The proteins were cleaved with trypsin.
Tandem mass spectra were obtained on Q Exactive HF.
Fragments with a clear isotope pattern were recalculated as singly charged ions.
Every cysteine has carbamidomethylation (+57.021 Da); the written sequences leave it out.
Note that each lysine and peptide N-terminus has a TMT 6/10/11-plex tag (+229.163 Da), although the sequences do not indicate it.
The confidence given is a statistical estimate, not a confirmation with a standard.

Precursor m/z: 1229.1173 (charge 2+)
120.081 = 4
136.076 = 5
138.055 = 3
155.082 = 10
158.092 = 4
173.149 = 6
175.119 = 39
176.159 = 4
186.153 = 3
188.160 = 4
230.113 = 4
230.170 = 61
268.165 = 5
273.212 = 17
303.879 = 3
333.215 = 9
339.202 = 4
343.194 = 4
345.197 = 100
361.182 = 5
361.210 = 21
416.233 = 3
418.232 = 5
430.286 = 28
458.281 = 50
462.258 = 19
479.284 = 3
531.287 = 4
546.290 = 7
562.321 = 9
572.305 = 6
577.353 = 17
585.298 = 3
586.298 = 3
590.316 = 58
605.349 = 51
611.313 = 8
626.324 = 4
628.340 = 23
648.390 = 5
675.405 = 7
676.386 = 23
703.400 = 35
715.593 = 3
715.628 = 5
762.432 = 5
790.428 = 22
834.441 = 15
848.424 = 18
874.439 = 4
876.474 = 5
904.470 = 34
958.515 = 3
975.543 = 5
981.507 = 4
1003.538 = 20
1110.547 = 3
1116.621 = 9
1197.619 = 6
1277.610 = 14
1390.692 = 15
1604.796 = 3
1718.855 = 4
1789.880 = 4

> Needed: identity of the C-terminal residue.
Arginine, R.

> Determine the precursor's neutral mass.
By the relation M = (m/z − 1.00728) × 2, M is 2456.220 Da.

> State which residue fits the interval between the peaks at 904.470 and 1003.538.
Observed difference: 99.068. Matching residue: valine (V). Residue mass: 99.068.

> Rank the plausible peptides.
DLFANNVLSGGTTM[Oxidation]YPGIADR
P(correct): 0.99

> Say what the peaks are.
{"345.197": "b1", "230.170": "intact tag", "605.349": "b3", "458.281": "b2", "175.119": "y1", "904.470": "b6", "430.286": "a2", "676.386": "b4", "628.340": "y6", "790.428": "b5", "1003.538": "b7", "577.353": "a3", "1390.692": "y14-CH4SO", "1277.610": "y13-CH4SO", "155.082": "PG internal", "1116.621": "b8", "611.313": "y6-NH3", "361.182": "y3", "762.432": "a5", "975.543": "a7", "876.474": "a6", "268.165": "PGI internal", "136.076": "imm(Y)", "648.390": "a4", "120.081": "imm(F)", "158.092": "y1-NH3", "531.287": "y5", "874.439": "y8-CH4SO", "339.202": "PGIA internal"}